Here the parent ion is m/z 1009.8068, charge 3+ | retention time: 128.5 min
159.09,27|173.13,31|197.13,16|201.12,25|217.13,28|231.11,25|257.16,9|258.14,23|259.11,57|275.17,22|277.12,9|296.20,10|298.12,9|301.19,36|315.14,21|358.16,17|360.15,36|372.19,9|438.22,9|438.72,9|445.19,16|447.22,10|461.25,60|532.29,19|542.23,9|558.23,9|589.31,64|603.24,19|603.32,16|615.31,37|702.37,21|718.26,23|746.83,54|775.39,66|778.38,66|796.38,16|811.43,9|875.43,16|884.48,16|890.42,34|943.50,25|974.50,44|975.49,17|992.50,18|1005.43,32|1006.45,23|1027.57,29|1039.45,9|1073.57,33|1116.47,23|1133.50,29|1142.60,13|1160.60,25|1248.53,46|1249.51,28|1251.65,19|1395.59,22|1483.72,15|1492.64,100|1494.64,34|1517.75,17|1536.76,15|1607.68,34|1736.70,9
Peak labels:
ion	m/z
y2 +QK	275.17
y3 +W	461.25
y4 +A	532.29
y5 +G	589.31
y6 +W	775.39
y7 +D	890.42
y8 +D	1005.43
y9 +Q	1133.50
y10 +D	1248.53
y11 +F	1395.59
y12 +P	1492.64
y12²⁺	746.83
y13 +D	1607.68
y14 +E	1736.70
b2 +[Acetyl]-SF	277.12
b6	796.38
b7²⁺ +P	447.22
b8 +V	992.50
y2-H2O	257.16
y2-NH3	258.14
y9-NH3	1116.47
b2-H2O	259.11
b3-H2O	372.19
b5-H2O	615.31
b6-H2O	778.38
b7-H2O	875.43
b7-H2O²⁺	438.22
b7-NH3²⁺	438.72
b8-H2O	974.50
b8-NH3	975.49
b9-H2O	1073.57
b10-H2O	1160.60
b13-H2O	1517.75
int(SI-CO)	173.13
int(PV)	197.13
int(SI)	201.12
int(PVV)	296.20
int(WQ)	315.14
int(IED)	358.16
int(DPF)	360.15
int(SIED)	445.19
int(PFDQD)	603.24
int(PFDQDD)	718.26
immonium W	159.09
Rank 1: [Acetyl]-SFIKDYPVVSIEDPFDQDDWGAWQK (prob. 99%)
Molecular formula: C141H195N31O44; Protein: Alpha-enolase (ENO1, P06733); Residues: 282-306

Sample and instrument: The sample was prepared from Homo sapiens. Sample details: material: monocyte culture supernatant (secretome); method: SDS-PAGE in-gel digest, nanoLC-MS/MS Q Exactive HCD, label-free. The digest was prepared with trypsin. Precursors were fragmented using HCD.